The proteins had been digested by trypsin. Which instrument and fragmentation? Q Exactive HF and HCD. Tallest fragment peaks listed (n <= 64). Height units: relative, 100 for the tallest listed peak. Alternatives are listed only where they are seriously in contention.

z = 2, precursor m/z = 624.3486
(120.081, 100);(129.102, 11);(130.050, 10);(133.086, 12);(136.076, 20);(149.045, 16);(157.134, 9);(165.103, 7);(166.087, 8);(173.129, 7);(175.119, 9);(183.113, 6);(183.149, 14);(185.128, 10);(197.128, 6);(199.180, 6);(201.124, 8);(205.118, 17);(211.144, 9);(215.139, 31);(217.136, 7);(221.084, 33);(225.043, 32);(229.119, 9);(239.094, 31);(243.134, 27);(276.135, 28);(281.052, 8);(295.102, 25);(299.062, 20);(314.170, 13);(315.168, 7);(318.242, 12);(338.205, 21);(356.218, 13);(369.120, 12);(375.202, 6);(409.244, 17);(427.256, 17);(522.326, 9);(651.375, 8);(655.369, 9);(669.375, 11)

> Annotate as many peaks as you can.
y2 +VS at 205.118, b2 +EL at 243.134, b3 +L at 356.218, b4 +A at 427.256, y3-H2O at 315.168, b3-H2O at 338.205, b4-H2O at 409.244, b5-H2O at 522.326, b6-H2O at 651.375, a2 at 215.139, int. LA-CO at 157.134, int. LA at 185.128, int. EV-CO at 201.124, int. EV at 229.119, int. FQ at 276.135, int. ALE at 314.170, int. VFQ at 375.202, Imm-F at 120.081

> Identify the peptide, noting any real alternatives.
1) ELLALEVFQVS (prob. 99%)

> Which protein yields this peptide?
Maleylacetoacetate isomerase (Gstz1, Q9WVL0), residues 192 to 202.